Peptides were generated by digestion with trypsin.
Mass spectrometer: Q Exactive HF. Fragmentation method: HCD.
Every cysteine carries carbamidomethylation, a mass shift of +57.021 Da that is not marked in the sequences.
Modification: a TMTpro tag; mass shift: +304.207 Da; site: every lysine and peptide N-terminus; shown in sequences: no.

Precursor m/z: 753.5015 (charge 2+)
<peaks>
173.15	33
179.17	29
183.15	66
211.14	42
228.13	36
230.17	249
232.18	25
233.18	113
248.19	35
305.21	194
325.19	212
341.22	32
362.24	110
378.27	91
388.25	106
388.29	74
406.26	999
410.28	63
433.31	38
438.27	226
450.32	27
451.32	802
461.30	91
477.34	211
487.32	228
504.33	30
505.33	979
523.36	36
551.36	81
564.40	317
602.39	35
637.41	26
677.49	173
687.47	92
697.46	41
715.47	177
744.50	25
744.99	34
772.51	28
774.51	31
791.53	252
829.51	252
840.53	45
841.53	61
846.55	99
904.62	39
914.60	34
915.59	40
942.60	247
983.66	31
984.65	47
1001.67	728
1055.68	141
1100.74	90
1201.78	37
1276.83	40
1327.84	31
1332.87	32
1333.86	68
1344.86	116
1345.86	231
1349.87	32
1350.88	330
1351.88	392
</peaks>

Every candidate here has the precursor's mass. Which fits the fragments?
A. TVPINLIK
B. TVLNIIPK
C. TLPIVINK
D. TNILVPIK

The peptide is TVPINLIK (A). Matches among the b and y ions: 14 for A, 6 for B, 4 for C and 6 for D.

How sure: near certain
Assignments: {"b1": 406.26, "b2": 505.33, "y1": 451.32, "y6": 1001.67, "y2": 564.40, "y4": 791.53, "b5": 829.51, "b6": 942.60, "b2-H2O": 487.32, "int PINL": 438.27, "int PIN": 325.19, "a2": 477.34, "cleaved tag": 305.21, "b4": 715.47, "y3": 677.49, "b7": 1055.68, "a4": 687.47, "a1": 378.27, "y7": 1100.74, "int PINLI": 551.36, "int PI-CO": 183.15, "y6-NH3": 984.65, "int PI": 211.14, "b4-H2O": 697.46, "y5": 904.62, "y1-H2O": 433.31, "int IN": 228.13, "b3": 602.39, "a6": 914.60, "p-NH3 2+": 744.99, "int INL": 341.22, "y4-NH3": 774.51, "p-H2O 2+": 744.50}